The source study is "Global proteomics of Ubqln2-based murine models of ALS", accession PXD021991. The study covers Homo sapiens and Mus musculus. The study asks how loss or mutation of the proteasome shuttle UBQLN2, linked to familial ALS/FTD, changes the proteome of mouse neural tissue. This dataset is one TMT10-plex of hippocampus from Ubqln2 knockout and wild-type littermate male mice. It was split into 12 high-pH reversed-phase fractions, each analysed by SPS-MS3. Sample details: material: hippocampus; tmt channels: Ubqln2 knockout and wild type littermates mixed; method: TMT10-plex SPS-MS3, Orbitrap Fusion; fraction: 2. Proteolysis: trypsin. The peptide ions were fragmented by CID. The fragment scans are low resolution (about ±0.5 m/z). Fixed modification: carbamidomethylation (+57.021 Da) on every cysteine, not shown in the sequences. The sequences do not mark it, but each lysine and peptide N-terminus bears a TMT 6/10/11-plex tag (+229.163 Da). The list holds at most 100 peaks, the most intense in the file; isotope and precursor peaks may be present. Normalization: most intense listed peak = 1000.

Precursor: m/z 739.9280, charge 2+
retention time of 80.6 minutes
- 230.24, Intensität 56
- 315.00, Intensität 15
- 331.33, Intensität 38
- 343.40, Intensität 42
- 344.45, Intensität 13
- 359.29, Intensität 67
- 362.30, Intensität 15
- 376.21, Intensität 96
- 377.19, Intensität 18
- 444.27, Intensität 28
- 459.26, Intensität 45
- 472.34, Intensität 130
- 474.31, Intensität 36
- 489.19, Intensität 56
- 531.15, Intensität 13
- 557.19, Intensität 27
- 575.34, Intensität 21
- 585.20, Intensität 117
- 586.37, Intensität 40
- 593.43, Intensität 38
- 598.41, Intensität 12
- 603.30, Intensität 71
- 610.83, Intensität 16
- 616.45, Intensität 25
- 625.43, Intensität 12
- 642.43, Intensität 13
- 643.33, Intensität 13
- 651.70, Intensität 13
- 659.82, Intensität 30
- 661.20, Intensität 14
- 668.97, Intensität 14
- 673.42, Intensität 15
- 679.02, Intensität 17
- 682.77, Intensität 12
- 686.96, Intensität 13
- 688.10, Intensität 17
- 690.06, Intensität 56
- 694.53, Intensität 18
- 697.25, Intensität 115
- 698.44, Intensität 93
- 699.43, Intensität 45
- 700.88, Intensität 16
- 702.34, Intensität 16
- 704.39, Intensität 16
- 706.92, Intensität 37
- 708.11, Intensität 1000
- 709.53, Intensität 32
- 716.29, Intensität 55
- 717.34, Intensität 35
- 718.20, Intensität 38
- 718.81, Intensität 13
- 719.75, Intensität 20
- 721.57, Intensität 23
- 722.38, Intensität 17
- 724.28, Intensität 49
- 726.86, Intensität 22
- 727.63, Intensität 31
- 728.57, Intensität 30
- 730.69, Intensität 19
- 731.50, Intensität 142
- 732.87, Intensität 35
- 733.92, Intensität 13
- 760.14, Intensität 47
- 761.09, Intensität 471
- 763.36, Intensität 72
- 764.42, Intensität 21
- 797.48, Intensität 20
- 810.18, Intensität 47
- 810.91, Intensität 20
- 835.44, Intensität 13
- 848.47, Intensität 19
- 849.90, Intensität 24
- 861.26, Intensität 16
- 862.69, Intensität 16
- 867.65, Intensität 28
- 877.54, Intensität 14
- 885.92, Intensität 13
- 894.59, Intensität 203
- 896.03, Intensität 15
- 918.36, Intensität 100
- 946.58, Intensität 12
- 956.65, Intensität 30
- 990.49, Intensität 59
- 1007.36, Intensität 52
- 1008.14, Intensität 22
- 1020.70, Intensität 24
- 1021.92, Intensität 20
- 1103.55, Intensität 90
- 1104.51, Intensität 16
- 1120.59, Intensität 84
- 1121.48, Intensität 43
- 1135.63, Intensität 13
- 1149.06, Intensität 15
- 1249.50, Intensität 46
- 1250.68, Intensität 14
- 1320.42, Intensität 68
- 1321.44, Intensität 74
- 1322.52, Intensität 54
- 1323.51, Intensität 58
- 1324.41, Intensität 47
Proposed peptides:
1. ELIMCNIK | 99%
Modified residues: only the fixed ones
Formula: C59[13C]8H117N13[15N]2O17S2
Calculated mass: 1477.8402 Da
Cleavages seen: 7 of 7
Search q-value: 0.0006
Measured neutral mass: 1477.841 Da
Order taken from the database: none
Annotation: y1 = 376.21, y2 = 489.19, y3 = 603.30, y4 = 763.36, y5 = 894.59, y6 = 1007.36, y7 = 1120.59, b2 = 472.34, b3 = 585.20, b4 = 716.29, b7 = 1103.55, a2 = 444.27, a3 = 557.19, y1 iso1 = 377.19, y4 iso1 = 764.42, b7 iso1 = 1104.51, y7 iso1 = 1121.48